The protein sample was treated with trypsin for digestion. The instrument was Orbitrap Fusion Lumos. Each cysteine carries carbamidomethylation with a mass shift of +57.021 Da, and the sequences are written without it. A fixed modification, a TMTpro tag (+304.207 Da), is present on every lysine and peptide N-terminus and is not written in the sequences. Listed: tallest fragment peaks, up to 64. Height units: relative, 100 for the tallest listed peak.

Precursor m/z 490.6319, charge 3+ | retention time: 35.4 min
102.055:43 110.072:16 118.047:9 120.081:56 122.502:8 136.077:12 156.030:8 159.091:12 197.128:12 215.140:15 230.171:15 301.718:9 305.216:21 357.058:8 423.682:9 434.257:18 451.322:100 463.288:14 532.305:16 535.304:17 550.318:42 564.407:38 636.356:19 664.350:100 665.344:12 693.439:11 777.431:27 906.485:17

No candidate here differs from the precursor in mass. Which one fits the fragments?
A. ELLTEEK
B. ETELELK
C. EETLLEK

B, sequence ETELELK.

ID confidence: secure
Fragment assignments: {"E immonium": 102.06, "whole tag": 305.22, "b1": 434.26, "y1": 451.32, "b2": 535.30, "y2": 564.41, "a3": 636.36, "b3": 664.35, "y3": 693.44, "b4": 777.43, "b5": 906.49}